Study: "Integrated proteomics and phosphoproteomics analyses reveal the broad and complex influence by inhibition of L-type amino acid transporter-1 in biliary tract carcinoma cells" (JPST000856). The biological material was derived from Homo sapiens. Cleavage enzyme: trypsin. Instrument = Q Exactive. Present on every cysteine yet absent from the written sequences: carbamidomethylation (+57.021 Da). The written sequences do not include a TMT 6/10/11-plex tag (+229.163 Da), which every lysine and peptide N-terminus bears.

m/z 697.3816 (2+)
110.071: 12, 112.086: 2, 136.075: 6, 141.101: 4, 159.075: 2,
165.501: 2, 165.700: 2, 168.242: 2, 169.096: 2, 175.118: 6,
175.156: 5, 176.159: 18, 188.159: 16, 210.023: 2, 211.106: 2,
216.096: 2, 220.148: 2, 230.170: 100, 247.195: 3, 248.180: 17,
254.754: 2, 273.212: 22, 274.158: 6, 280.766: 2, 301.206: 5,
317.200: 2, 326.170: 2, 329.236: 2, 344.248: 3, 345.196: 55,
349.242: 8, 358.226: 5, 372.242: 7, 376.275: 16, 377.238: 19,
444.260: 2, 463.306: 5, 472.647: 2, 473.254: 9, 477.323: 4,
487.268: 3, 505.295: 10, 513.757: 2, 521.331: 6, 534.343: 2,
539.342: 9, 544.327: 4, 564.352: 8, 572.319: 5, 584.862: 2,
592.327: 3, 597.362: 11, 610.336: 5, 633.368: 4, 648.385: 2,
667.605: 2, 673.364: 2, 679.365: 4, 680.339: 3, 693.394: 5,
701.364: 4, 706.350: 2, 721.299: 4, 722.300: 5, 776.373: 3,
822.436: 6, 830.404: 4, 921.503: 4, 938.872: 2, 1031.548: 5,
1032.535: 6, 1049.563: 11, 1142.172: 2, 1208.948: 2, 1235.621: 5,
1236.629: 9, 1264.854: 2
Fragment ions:
- 230.170: tag ion
- 345.196: b1
- 376.275: y1
- 1049.563: y7
- 473.254: b2
- 564.352: y3
- 822.436: y5
- 1032.535: y7-NH3
- 1031.548: y7-H2O
- 693.394: y4
- 572.319: b3
- 921.503: y6
- 544.327: a3
- 701.364: b4
- 830.404: b5
- 477.323: y2
- 317.200: a1
- 673.364: a4
Best candidate: N[Deamidated]QVEESTK
Estimated confidence: confident, 99%
Modified residues: deamidation on N1
Elemental formula: C53[13C]8H102N12[15N]2O22
Theoretical neutral mass: 1392.7502 Da
Precursor mass error: -1.1 ppm
Share of listed intensity explained: 45%
Bonds covered: 7 of 7
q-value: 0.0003
Source protein: Sarcolemmal membrane-associated protein (SLMAP, Q14BN4)
Location: 536-543
Species: Homo sapiens
Order not fixed by the main ion series: none